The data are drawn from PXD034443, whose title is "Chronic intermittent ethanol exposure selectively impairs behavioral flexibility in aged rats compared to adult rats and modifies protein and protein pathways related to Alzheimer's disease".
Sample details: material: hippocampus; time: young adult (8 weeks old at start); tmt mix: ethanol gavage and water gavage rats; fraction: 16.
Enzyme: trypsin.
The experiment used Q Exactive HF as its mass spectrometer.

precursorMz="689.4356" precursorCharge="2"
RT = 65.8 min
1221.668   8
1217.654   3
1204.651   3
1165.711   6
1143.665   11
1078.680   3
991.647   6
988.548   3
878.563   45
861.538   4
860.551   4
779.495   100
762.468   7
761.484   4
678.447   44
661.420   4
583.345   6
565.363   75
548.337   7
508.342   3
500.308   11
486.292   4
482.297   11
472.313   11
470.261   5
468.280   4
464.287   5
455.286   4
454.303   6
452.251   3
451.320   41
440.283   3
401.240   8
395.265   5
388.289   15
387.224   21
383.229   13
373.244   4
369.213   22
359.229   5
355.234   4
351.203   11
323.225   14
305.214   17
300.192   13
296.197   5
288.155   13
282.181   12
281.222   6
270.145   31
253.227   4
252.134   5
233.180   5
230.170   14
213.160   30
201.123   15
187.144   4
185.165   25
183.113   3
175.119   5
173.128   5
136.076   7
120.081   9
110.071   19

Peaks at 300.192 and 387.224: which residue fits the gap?
Taking the difference yields 87.032, in agreement with serine (S), residue mass 87.032.

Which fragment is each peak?
451.320 [y1] | 565.363 [y2] | 678.447 [y3] | 779.495 [y4] | 878.563 [y5] | 991.647 [y6] | 1078.680 [y7] | 1165.711 [y8] | 213.160 [b2] | 300.192 [b3] | 387.224 [b4] | 500.308 [b5] | 548.337 [y2-17] | 661.420 [y3-17] | 761.484 [y4-18] | 762.468 [y4-17] | 860.551 [y5-18] | 861.538 [y5-17] | 282.181 [b3-18] | 369.213 [b4-18] | 482.297 [b5-18] | 185.165 [a2] | 359.229 [a4] | 472.313 [a5] | 173.128 [int(LS-28)] | 183.113 [int(LS-18)] | 201.123 [int(LS)] | 270.145 [int(LSS-18)] | 288.155 [int(LSS)] | 401.240 [int(LSSL)] | 305.214 [tag ion]

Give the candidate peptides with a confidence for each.
VLSSLVTLNK(+304.21) (99%)

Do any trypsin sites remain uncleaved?
None.

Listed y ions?
y1, y2, y3, y4, y5, y6, y7 and y8.

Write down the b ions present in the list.
b2, b3, b4 and b5.